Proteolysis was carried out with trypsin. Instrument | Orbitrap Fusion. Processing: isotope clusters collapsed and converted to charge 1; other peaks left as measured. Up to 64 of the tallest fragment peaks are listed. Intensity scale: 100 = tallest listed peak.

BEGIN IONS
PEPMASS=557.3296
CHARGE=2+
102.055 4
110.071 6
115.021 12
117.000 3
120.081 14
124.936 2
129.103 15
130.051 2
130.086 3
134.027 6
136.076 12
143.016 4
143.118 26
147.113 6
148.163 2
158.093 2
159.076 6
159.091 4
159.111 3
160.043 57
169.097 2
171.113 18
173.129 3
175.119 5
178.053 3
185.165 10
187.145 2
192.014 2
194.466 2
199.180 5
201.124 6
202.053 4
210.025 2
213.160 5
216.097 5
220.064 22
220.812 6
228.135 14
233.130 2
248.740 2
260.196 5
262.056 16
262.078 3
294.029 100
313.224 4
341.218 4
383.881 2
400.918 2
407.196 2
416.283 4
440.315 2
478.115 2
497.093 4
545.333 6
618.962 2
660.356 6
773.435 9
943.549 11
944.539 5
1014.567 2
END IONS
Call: VAGLIDEGVLK (99%)
PTMs: none | Molecular formula: C50H88N12O16 | Error: +0.5 ppm | Matched intensity: 27% | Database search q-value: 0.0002 | Precursor neutral mass: 1112.645 Da | Residues the ladder does not order: G8-V9
Fragment ions:
102.055 imm E
129.103 y1-H2O
130.086 y1-NH3
143.118 a2
147.113 y1
171.113 b2
228.135 b3
260.196 y2
313.224 a4
341.218 b4
416.283 y4
545.333 y5
660.356 y6
773.435 y7
943.549 y9
1014.567 y10